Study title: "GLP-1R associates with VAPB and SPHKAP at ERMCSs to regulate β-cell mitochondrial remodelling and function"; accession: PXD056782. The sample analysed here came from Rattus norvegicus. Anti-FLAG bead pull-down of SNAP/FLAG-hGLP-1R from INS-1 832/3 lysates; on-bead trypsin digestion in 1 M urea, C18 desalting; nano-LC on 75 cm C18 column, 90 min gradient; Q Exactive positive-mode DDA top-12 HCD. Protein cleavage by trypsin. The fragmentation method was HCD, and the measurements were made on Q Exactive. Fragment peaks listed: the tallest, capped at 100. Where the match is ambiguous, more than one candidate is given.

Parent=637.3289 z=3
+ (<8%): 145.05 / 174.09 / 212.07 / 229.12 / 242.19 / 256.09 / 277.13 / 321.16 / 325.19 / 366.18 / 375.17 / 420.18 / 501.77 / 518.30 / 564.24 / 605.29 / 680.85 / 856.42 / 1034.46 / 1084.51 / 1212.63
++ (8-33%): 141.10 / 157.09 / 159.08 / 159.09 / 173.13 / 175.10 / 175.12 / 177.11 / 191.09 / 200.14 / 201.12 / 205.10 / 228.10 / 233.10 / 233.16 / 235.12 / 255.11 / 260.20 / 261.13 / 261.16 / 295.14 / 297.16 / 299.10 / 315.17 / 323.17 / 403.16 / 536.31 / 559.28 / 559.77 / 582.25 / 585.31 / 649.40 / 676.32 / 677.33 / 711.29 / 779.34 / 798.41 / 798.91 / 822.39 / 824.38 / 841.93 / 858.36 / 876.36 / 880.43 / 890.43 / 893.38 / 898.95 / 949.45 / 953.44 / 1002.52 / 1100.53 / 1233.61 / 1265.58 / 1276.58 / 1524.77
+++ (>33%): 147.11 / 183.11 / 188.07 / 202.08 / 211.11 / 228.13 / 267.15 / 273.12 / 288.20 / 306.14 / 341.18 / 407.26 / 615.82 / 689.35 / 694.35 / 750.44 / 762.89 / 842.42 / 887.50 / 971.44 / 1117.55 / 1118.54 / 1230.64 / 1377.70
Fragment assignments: y1 +K 147.11; y2 +L 260.20; y3 +F 407.26; y4 +E 536.31; y5 +L 649.40; y6 +T 750.44; y7 +H 887.50; y8 +D 1002.52; y8 2+ 501.77; y9 +D 1117.55; y9 2+ 559.28; y10 +L 1230.64; y10 2+ 615.82; y11 +F 1377.70; y11 2+ 689.35; y12 +F 1524.77; y12 2+ 762.89; y13 2+ +A 798.41; y14 2+ +S 841.93; y15 2+ +N 898.95; b2 +IN 228.13; b3 +S 315.17; y2-H2O 242.19; y4-H2O 518.30; y9-NH3 1100.53; y10-H2O 1212.63; b2-NH3 211.11; b3-H2O 297.16; b8-H2O 890.43; a2 200.14; internal SA 159.08; internal NS-CO 174.09; internal LD-CO 201.12; internal NS 202.08; internal LD 229.12; internal FL-CO 233.16; internal NSA-H2O 255.11; internal FL 261.16; internal FF-CO 267.15; internal NSA 273.12; internal FF 295.14; internal SAF 306.14; internal AFF 366.18; internal NSAF 420.18
Hits:
1. INSAFFLDDHTLEFLK (99%)
Chemical formula: C90H132N20O26
Intensity explained: 57%
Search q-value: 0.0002
From protein: Collectrin (Cltrn, Q9ESG3)
Residues: 112-127
Species: Rattus norvegicus
Observed mass: 1908.965 Da